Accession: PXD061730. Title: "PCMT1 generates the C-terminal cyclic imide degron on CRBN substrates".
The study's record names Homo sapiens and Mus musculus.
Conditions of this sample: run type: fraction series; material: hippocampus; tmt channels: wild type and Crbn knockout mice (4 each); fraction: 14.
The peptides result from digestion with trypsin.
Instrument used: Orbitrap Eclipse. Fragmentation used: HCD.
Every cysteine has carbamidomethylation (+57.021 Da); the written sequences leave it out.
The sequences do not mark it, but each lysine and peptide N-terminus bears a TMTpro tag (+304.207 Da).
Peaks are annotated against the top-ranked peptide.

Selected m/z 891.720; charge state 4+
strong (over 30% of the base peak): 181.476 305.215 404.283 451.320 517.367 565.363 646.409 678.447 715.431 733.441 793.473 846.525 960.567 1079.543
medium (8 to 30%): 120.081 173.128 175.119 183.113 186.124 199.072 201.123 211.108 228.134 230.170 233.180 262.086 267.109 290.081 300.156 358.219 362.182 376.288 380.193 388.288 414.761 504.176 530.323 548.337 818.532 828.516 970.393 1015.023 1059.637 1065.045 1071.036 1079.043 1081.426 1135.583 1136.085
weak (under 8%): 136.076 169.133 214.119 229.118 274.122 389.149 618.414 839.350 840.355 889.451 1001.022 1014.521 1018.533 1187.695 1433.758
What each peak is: [(451.32, "y1"), (565.36, "y2"), (678.45, "y3"), (793.47, "y4"), (404.28, "b1"), (517.37, "b2"), (646.41, "b3"), (733.44, "b4"), (846.53, "b5"), (960.57, "b6"), (1059.64, "b7"), (1187.70, "b8"), (1433.76, "b10"), (1014.52, "b15^2"), (1079.04, "b16^2"), (1135.58, "b17^2"), (548.34, "y2-17"), (715.43, "b4-18"), (828.52, "b5-18"), (376.29, "a1"), (618.41, "a3"), (818.53, "a5"), (173.13, "int(SI-28)"), (183.11, "int(SI-18)"), (186.12, "int(NV-28)"), (201.12, "int(SI)"), (211.11, "int(EV-18)"), (214.12, "int(NV)"), (228.13, "int(IN)"), (229.12, "int(EV)"), (262.09, "int(CE-28)"), (267.11, "int(HE)"), (274.12, "int(LC)"), (290.08, "int(CE)"), (362.18, "int(LHE-18)"), (380.19, "int(LHE)"), (389.15, "int(CEV)"), (504.18, "int(QMDE)"), (305.22, "tag ion"), (1015.02, "b15^2 iso1"), (1079.54, "b16^2 iso1"), (1136.09, "b17^2 iso1")]
Possible peptides: {"VLESINVQMDENTLHEILCEVDLNK": 0.99}
Mods: only the fixed ones; Formula: C141[13C]14H257N35[15N]4O51S2; Theoretical neutral mass: 3562.8508 Da; Share of listed intensity explained: 78%; Cleavages seen: 16 of 24; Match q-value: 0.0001; Protein's organism: Mus musculus; Order taken from the database: M9-D10, E11-H15, L18-V21